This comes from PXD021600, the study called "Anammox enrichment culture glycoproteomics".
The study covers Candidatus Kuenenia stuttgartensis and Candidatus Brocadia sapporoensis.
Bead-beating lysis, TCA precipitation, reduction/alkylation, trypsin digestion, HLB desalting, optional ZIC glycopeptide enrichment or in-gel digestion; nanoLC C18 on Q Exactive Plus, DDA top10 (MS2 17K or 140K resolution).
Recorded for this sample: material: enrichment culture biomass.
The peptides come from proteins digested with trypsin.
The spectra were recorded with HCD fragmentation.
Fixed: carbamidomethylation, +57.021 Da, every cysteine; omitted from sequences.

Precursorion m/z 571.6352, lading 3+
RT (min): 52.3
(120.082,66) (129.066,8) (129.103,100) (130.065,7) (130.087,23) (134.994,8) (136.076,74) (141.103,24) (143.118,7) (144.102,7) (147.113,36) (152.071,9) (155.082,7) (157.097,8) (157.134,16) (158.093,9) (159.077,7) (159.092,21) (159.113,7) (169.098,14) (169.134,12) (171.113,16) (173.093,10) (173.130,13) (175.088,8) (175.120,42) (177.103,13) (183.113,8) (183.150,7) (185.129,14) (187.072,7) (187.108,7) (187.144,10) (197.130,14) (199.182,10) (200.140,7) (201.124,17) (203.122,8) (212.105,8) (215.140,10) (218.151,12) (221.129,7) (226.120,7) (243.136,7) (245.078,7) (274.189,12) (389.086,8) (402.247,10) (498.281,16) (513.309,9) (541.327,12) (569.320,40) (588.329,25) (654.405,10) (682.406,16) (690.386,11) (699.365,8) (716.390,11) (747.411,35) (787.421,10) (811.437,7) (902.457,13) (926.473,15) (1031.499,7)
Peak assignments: y1 = 175.120, y2 = 274.189, y3 = 402.247, y4 = 588.329, y5 = 716.390, y6 = 787.421, y7 = 902.457, y8 = 1031.499, b4^2 = 221.129, b5 = 498.281, b6 = 569.320, b7 = 682.406, b8 = 811.437, b9 = 926.473, y1-17 = 158.093, y5-17 = 699.365, a6 = 541.327, a7 = 654.405, W immonium = 159.092
Putative peptide: RGQVGALEDAQWQVR
Confidence in the match: 99%
Chemical formula: C73H117N25O23; Calculated mass: 1711.8754 Da; Explained intensity: 29%; Bond coverage: 11 of 14; Protein: Uncharacterized protein (KsCSTR_40410, Q1Q7M7); Position in protein: 127-141; Residues whose order the peaks leave open: R1-V4